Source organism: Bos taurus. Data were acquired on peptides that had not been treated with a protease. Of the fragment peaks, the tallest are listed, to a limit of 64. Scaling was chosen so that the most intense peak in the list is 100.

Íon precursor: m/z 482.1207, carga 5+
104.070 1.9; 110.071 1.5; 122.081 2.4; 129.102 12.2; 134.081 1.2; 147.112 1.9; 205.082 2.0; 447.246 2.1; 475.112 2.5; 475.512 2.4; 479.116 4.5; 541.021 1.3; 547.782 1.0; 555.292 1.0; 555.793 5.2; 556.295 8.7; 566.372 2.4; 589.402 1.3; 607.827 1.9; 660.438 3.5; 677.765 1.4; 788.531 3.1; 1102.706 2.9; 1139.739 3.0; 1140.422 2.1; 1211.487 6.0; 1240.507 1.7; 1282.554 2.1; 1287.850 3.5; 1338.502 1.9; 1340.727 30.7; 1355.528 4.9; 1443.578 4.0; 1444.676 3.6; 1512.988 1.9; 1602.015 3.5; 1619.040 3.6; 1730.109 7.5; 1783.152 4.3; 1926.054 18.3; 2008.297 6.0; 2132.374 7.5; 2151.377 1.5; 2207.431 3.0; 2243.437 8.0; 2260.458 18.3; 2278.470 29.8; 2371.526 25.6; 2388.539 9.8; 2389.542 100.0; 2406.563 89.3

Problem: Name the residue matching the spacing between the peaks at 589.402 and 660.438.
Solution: Gap: 71.036 | Match: alanine (A) | Residue mass: 71.037

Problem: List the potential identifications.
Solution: KAAKPKAAKPKATKAKKAVSKKK
Confidence: confident, 99%
Next best: -

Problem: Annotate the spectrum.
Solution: 129.102 y1-H2O | 147.112 y1 | 589.402 y5 | 660.438 y6 | 788.531 y7 | 1102.706 b11-NH3 | 1139.739 y22(2+) | 1287.850 y12 | 1512.988 y14 | 1602.015 b16-NH3 | 1619.040 b16 | 1730.109 b17-NH3 | 1783.152 y17 | 2008.297 y19 | 2132.374 b21 | 2207.431 y21 | 2243.437 b22-NH3 | 2260.458 b22 | 2278.470 y22 | 2406.563 p

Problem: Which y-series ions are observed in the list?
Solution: y1, y5, y6, y7, y12, y14, y17, y19, y21 and y22.

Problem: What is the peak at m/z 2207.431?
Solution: m/z: 2207.431 | Ion: y21 | Description: the last 21 residues (AKPKAAKPKATKAKKAVSKKK), charge 1+

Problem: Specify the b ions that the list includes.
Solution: b16, b21 and b22.